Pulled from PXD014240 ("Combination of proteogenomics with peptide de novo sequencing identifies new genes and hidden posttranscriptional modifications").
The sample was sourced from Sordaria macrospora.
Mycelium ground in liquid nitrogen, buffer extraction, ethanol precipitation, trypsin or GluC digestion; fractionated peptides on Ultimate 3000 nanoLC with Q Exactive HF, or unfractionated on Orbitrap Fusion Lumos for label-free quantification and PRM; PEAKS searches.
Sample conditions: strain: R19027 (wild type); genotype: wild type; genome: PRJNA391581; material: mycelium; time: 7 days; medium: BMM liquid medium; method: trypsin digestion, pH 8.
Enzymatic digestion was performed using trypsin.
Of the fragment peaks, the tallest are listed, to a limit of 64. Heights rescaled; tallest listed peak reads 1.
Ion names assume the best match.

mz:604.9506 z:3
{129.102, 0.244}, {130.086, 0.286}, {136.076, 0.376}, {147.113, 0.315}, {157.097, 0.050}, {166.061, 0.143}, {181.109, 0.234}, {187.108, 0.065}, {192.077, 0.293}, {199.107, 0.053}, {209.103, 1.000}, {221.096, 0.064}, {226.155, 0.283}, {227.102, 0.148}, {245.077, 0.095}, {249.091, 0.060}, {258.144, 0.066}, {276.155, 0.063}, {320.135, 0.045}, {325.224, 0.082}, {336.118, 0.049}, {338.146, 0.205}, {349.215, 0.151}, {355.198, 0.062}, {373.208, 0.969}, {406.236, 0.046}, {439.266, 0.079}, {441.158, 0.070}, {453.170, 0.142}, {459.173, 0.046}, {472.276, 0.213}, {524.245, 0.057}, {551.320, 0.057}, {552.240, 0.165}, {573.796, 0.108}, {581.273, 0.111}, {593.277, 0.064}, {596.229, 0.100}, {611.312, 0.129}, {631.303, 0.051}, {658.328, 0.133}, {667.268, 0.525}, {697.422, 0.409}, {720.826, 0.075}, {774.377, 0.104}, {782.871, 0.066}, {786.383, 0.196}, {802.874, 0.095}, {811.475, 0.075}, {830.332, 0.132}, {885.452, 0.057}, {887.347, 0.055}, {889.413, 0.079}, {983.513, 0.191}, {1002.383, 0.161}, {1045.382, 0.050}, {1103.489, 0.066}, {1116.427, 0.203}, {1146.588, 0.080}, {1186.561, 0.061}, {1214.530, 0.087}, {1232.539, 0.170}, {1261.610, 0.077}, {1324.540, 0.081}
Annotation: y1-H2O 129.10; y1-NH3 130.09; imm(Y) 136.08; y1 147.11; a2 181.11; y3 2+ 187.11; PE-CO internal 199.11; b2 209.10; PK internal 226.16; PE internal 227.10; ED internal 245.08; y2-H2O 258.14; y2 276.16; b3-H2O 320.14; PKV internal 325.22; DYG internal 336.12; b3 338.15; y6 2+ 349.22; y3-H2O 355.20; y3 373.21; y7 2+ 406.24; NPKV internal 439.27; b4 453.17; EDVD internal 459.17; y4 472.28; a5 524.25; PKVPE internal 551.32; b5 552.24; y10 2+ 573.80; y15 3+ 581.27; y11 2+ 631.30; b6 667.27; y6 697.42; b13 2+ 720.83; y14 2+ 802.87; y7 811.48; b7 830.33; b8 887.35; y9 983.51; b9 1002.38; b10 1116.43; y10 1146.59; y11 1261.61; b12-NH3 1324.54
Peptide: AHEDVDYGDNPKVPEK
Est. probability: 0.99
Competing matches: none found
Elemental formula: C78H117N21O29
Monoisotopic mass: 1811.8326 Da
Share of listed intensity explained: 80%
Protein match: Piwi domain-containing protein (SMACR_08605, A0A8S8ZP79)
Observed mass: 1811.830 Da